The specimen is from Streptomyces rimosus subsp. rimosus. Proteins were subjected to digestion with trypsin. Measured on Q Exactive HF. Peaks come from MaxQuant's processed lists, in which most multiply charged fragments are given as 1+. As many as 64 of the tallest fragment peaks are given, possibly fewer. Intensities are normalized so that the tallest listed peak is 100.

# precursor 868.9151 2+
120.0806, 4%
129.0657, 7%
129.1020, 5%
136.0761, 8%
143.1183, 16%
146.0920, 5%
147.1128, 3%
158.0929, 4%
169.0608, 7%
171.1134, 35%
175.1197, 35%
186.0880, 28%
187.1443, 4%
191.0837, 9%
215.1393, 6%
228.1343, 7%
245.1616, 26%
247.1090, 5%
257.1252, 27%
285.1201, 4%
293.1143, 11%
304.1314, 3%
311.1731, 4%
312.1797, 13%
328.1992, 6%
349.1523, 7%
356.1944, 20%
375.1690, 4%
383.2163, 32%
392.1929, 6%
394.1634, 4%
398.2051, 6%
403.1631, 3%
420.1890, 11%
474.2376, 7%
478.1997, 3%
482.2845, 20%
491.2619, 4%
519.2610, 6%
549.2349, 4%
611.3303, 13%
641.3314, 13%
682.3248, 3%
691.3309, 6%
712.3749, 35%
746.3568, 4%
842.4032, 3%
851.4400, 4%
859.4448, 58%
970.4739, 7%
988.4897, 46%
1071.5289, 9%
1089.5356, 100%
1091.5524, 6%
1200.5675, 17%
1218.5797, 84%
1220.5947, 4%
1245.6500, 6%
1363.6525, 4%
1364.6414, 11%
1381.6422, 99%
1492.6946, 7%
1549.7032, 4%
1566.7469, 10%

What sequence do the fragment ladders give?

In neutral form, the 2+ precursor at m/z 868.9151 has a mass of 1735.816 Da.

y ladder, read from the C-terminal end, beginning with water plus a proton (19.018):
y1 175.1197: +156.1019 = R
y2 312.1797: +137.0600 = H
y3 383.2163: +71.0366 = A
y4 482.2845: +99.0682 = V
y5 611.3303: +129.0458 = E
y6 712.3749: +101.0446 = T
y7 859.4448: +147.0699 = F
y8 988.4897: +129.0449 = E
y9 1089.5356: +101.0459 = T
y10 1218.5797: +129.0441 = E
y11 1381.6422: +163.0625 = Y
End of the y ladder to MH+: 355.18 = residues not identified by this step

Stepping through the b ions from the N-terminus, beginning from a proton (1.007):
b2 171.1134: +170.1061 = a gap (could be A + V, or G + L/I, in either order)
b3 228.1343: +57.0209 = G
b4 356.1944: +128.0601 = Q
b5 519.2610: +163.0666 = Y

From these steps alone: [gap 170.1061]GQYETEFTEVAHR.

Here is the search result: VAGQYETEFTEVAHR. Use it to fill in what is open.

170.1061 = VA (calculated 170.106)
Whole peptide: calculated 1735.817 Da, measured 1735.816.

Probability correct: 0.99
Peak identities:
1089.5356 → y9
1381.6422 → y11
1218.5797 → y10
859.4448 → y7
988.4897 → y8
712.3749 → y6
171.1134 → b2
175.1197 → y1
383.2163 → y3
186.0880 → internal GQ
257.1252 → internal AGQ
356.1944 → b4
482.2845 → y4
1200.5675 → y10-H2O
143.1183 → a2
611.3303 → y5
312.1797 → y2
293.1143 → internal YE
420.1890 → internal AGQY
1071.5289 → y9-H2O
136.0761 → imm. Y
349.1523 → internal GQY
228.1343 → b3
129.0657 → internal AG
970.4739 → y8-H2O
691.3309 → y11²⁺
328.1992 → a4
519.2610 → b5
120.0806 → imm. F
1549.7032 → y13-NH3
394.1634 → internal YET
491.2619 → a5
158.0929 → y1-NH3
746.3568 → y12-H2O²⁺
682.3248 → y11-H2O²⁺